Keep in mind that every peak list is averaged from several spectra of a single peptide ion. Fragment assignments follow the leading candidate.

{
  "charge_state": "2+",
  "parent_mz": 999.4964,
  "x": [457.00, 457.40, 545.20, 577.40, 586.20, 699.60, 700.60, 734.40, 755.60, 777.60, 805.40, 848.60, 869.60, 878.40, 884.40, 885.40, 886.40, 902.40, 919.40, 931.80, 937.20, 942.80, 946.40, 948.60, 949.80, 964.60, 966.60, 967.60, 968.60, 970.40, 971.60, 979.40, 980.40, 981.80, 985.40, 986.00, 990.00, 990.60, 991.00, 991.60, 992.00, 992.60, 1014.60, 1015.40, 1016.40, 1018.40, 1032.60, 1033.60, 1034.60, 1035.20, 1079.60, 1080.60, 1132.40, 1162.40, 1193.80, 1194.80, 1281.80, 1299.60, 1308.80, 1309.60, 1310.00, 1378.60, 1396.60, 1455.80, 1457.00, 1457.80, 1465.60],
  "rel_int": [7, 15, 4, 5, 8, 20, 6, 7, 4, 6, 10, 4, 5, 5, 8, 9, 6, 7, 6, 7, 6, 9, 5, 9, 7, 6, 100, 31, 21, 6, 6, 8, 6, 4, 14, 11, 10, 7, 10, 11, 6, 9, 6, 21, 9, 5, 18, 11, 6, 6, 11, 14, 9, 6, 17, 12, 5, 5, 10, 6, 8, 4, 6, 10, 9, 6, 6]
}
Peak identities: 457.40 y3 +FYK, 699.60 y5 +LE, 869.60 y7 +GL, 966.60 y8 +P, 1079.60 y9 +L, 1193.80 y10 +N, 1308.80 y11 +D, 1455.80 y12 +F, 805.40 b7, 919.40 b8 +N, 1032.60 b9 +L, 1299.60 b12 +PGL, 948.60 y8-H2O, 902.40 b8-NH3, 1014.60 b9-H2O, 1281.80 b12-H2O, 990.60 precursor-H2O^2, 700.60 y5 isotope, 967.60 y8 isotope, 1033.60 b9 isotope, 1194.80 y10 isotope, 1457.00 y12 isotope
Peptide: IGDQEFDNLPGLLEFYK, 99%
Modified residues: none | Chemical formula: C93H136N20O29 | Explained intensity: 49%

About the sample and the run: Organism: Danio rerio. The technique used to fragment the peptides was CID. The fragment scans are low resolution (about ±0.5 m/z).